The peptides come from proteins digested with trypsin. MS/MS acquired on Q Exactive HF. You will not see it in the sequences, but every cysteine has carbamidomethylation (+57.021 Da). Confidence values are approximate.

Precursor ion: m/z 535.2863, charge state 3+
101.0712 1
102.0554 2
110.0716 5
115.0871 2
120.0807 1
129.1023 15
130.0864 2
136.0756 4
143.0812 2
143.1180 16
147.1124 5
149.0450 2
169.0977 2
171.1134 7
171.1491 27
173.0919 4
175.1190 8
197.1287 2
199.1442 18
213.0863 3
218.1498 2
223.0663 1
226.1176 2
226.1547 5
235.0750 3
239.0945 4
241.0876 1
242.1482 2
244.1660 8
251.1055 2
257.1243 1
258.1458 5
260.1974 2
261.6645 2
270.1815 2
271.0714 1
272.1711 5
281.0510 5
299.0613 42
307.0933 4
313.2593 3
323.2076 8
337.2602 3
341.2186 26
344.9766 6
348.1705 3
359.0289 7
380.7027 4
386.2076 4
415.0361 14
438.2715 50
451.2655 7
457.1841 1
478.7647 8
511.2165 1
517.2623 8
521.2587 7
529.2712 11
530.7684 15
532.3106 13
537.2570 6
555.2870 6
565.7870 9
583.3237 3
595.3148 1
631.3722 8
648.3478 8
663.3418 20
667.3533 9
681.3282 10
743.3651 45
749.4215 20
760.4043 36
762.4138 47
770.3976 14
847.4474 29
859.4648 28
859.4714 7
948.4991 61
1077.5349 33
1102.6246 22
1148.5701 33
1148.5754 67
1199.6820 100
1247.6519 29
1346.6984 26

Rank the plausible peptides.
  GISM(ox)PPKQPDVPPPK (prob. 0.99)

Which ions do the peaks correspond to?
y1	147.1124
y2	244.1660
y3	341.2186
y4	438.2715
y7	749.4215
y10	1102.6246
y11	1199.6820
b2	171.1134
b3	258.1458
y1-H2O	129.1023
y1-NH3	130.0864
y2-H2O	226.1547
y3-H2O	323.2076
y8-H2O	859.4648
b11-H2O	1148.5754
a2	143.1180
int. PPKQ	451.2655
imm(Q)	101.0712

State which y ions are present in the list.
y1, y2, y3, y4, y7, y10 and y11.

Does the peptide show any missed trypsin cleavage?
n = 1; after K7.